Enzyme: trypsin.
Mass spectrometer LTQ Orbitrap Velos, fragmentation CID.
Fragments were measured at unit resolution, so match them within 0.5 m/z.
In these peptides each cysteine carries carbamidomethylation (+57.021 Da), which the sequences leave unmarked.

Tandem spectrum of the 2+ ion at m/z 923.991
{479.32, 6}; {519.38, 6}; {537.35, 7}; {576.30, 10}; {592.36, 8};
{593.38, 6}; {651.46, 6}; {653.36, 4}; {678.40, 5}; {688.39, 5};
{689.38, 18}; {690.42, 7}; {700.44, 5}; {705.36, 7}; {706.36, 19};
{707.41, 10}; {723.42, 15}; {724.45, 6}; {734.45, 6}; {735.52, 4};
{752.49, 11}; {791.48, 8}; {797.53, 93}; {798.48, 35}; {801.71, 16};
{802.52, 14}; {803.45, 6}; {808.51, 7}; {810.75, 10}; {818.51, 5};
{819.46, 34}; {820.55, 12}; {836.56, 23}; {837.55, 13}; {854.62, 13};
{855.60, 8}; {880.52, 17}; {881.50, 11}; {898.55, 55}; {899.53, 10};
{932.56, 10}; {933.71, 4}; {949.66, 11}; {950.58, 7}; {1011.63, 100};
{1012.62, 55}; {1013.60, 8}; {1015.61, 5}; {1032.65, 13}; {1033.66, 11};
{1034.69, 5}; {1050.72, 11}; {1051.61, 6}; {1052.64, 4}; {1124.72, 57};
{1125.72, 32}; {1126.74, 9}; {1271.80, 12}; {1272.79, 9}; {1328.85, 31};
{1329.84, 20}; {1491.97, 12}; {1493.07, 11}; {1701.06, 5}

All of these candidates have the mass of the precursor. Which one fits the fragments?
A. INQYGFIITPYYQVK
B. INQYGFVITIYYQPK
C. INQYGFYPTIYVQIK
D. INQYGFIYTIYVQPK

Selected: A, INQYGFIITPYYQVK.

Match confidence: confident
Peak assignments: y4 (537.35); y5 (700.44); y6 (797.53); y7 (898.55); y8 (1011.63); y9 (1124.72); y10 (1271.80); y11 (1328.85); y12 (1491.97); y13 2+ (810.75); b5 (576.30); b6 (723.42); b7 (836.56); b8 (949.66); b9 (1050.72); b14 (1701.06); y7-H2O (880.52); y13-H2O 2+ (801.71); b6-H2O (705.36); b6-NH3 (706.36); b7-H2O (818.51); b7-NH3 (819.46); b8-NH3 (932.56); b9-H2O (1032.65); a7 (808.51); b6-NH3 isotope (707.41); b6 isotope (724.45); y6 isotope (798.48); b7-NH3 isotope (820.55); b7 isotope (837.55); y7 isotope (899.53); b8-NH3 isotope (933.71); b8 isotope (950.58); y8 isotope (1012.62); b9 isotope (1051.61); y9 isotope (1125.72); y10 isotope (1272.79); y11 isotope (1329.84); y12 isotope (1493.07)